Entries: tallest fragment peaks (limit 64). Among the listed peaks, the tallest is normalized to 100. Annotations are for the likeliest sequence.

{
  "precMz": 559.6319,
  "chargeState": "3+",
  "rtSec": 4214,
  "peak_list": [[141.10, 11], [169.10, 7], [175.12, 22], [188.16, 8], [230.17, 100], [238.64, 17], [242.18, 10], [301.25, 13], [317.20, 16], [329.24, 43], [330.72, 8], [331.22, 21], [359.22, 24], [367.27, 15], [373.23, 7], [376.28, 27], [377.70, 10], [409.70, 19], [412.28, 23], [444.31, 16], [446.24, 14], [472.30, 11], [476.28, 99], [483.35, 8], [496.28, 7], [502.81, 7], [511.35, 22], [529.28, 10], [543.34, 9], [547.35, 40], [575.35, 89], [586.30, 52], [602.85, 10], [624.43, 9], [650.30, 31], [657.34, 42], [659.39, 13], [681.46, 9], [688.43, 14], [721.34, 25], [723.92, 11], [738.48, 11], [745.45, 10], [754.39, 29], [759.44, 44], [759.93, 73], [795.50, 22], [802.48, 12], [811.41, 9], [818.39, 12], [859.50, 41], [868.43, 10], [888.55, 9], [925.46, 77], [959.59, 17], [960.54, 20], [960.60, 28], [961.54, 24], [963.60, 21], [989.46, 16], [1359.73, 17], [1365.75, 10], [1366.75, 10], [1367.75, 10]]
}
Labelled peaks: y1 = 175.12, y3 = 317.20, y4 = 446.24, y6 = 650.30, y7 = 721.34, y8 = 818.39, y8(2+) = 409.70, y11 = 989.46, b1 = 329.24, b2 = 476.28, b3 = 575.35, b4 = 688.43, b5 = 745.45, b6 = 802.48, b7 = 859.50, y5-CH4SO = 529.28, y6-CH4SO = 586.30, y7-CH4SO = 657.34, y8-CH4SO = 754.39, y8-CH4SO(2+) = 377.70, y9-CH4SO = 811.41, y10-CH4SO = 868.43, y11-CH4SO = 925.46, b2-CH4SO = 412.28, b3-CH4SO = 511.35, b4-CH4SO = 624.43, b5-CH4SO = 681.46, b6-CH4SO = 738.48, b7-CH4SO = 795.50, a1 = 301.25, a3 = 547.35, whole tag = 230.17
Proposed peptides:
1) (tmt)-VM(ox)VIGGGPAGM(ox)EAAR, 0.99
Precursor error: +8.9 ppm | Explained intensity: 64% | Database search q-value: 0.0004 | Residues the ladder does not order: G10-M11

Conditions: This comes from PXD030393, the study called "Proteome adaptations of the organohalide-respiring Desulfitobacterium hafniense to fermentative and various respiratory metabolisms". Species of origin: Desulfitobacterium hafniense DCB-2. Conditions of this sample: strain: DCB-2; material: cells; extract: OFF-Gel peptide fraction; fraction: 06. The sample was digested using trypsin. The spectra come from Orbitrap Fusion Lumos, and fragmentation was by HCD.